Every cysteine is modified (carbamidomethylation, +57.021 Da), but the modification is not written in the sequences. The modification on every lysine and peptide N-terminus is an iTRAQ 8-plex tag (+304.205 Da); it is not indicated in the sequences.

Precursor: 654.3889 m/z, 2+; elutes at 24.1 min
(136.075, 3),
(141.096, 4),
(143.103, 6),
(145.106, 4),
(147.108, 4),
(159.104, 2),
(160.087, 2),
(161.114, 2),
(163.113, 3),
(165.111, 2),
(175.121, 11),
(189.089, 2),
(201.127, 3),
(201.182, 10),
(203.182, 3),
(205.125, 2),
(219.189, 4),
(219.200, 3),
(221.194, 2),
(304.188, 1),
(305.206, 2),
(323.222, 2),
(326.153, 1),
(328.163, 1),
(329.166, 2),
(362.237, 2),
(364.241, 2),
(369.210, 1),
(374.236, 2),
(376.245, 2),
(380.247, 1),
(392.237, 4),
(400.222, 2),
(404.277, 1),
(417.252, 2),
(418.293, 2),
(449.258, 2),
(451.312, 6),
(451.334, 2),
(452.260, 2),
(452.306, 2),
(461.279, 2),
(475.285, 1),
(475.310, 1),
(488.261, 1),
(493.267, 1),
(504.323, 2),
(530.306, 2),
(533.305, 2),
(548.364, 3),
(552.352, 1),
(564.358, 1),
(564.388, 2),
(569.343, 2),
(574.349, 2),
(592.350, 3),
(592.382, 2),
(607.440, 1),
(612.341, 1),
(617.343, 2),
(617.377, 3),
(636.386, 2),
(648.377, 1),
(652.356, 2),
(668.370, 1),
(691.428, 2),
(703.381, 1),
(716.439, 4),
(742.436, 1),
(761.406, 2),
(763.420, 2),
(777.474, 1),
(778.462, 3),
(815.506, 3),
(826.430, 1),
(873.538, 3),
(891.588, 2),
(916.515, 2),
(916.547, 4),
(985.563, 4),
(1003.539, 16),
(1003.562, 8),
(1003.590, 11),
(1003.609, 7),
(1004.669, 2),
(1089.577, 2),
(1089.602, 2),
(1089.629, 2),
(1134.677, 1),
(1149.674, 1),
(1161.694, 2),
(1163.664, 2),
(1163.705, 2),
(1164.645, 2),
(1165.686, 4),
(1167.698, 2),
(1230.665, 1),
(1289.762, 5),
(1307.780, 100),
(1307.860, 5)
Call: STVVSLIER
Chance of being right: 0.90
Modifications: only the fixed ones | Chemical formula: C50[13C]7H102N15[15N]O18 | Precursor mass error: -10.0 ppm
Peaks accounted for: 175.121 [y1], 392.237 [b1], 400.222 [y3-NH3], 417.252 [y3], 475.285 [b2-H2O], 564.358 [a3], 574.349 [b3-H2O], 592.350 [b3], 691.428 [b4], 716.439 [y6], 778.462 [b5], 815.506 [y7], 873.538 [b6-H2O], 916.547 [y8], 1307.780 [parent]

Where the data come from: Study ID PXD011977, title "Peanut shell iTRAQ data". The analysed material came from Arachis hypogaea. Recorded for this sample: run type: fraction series; material: shell; extract: high-pH reversed-phase peptide fraction; itraq channels: mixed treatment conditions. Cleavage enzyme: trypsin. The instrument in this experiment was TripleTOF 5600.